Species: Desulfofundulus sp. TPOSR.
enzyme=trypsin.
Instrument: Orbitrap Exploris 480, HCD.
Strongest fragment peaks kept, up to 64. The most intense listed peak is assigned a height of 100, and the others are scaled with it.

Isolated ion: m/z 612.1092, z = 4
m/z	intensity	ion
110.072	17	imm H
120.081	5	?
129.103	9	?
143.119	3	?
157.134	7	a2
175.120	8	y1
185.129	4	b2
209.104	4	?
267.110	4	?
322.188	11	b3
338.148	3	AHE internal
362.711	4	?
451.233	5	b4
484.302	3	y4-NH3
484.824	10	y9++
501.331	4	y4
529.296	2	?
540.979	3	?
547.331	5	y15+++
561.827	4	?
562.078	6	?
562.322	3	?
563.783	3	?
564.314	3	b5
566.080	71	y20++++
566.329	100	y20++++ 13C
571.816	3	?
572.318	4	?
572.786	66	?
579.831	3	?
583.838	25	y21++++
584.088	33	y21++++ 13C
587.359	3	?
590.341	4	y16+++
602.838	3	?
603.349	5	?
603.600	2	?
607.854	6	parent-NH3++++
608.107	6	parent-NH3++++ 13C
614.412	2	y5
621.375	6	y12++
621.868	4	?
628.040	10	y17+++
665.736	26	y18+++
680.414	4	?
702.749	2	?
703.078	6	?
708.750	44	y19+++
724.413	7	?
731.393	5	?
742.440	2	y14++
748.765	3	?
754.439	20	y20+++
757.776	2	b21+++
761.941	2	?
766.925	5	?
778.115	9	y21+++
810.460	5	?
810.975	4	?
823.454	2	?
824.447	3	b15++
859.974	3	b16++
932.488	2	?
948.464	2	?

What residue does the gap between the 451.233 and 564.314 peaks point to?
Observed 113.081, residue mass 113.084, matched to leucine or isoleucine (L/I).

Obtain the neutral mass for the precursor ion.
2444.408 Da, obtained as 4 × (m/z − 1.00728).

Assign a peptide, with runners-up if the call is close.
#1 IAHEIIERNKGTDGLALIGIRR - 0.99